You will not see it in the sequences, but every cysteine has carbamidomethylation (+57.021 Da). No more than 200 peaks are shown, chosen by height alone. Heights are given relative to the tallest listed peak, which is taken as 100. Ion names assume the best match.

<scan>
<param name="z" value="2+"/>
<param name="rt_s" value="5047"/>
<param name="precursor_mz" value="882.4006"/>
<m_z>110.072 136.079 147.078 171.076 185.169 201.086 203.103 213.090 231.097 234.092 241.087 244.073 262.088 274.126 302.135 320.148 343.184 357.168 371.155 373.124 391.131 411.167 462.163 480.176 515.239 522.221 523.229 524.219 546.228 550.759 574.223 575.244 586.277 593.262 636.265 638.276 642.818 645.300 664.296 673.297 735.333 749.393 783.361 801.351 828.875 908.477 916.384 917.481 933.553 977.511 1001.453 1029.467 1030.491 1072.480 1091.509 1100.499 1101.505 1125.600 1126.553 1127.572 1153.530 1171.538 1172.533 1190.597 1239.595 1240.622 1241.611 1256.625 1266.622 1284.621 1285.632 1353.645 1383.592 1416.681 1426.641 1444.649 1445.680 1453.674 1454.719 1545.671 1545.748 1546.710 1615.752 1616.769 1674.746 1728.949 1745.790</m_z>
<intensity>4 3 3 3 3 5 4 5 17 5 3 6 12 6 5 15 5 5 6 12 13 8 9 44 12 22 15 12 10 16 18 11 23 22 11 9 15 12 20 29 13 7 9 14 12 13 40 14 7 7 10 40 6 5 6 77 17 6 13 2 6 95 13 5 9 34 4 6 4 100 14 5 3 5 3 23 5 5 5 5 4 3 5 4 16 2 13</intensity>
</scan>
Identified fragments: {"320.148": "y3", "480.176": "y4", "593.262": "y5", "664.296": "y6", "735.333": "y7", "1091.509": "y11", "1190.597": "y12", "1353.645": "y13", "411.167": "b4", "574.223": "b5", "673.297": "b6", "801.351": "b8", "916.384": "b9", "1029.467": "b10", "515.239": "b10²⁺", "1100.499": "b11", "550.759": "b11²⁺", "1171.538": "b12", "586.277": "b12²⁺", "1284.621": "b13", "642.818": "b13²⁺", "1444.649": "b14", "1674.746": "b16", "201.086": "y2-H2O", "302.135": "y3-H2O", "462.163": "y4-H2O", "575.244": "y5-H2O", "1153.530": "b12-H2O", "1266.622": "b13-H2O", "1426.641": "b14-H2O", "828.875": "b16-H2O²⁺", "645.300": "a6", "1256.625": "a13", "203.103": "internal TE-CO", "231.097": "internal TE", "234.092": "internal CT-CO", "262.088": "internal CT", "391.131": "internal CTE", "110.072": "imm. H", "1101.505": "b11 iso1", "1172.533": "b12 iso1", "1285.632": "b13 iso1"}
Peptide: DTHGYVGADLAALCTEA (0.99)
Precursor mass error: +1.9 ppm
Explained intensity: 71%
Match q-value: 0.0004
Termini: one end was not made by the enzyme

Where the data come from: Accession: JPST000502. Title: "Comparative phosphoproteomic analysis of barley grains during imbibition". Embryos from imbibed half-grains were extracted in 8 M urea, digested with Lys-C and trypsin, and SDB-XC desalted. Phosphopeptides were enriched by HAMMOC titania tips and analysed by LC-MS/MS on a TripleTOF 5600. Conditions of this sample: organism: Hordeum vulgare; strain: Golden Promise; material: embryo; extract: phosphopeptide enrichment (HAMMOC, titania). The peptides come from proteins digested with trypsin. Run on TripleTOF 5600.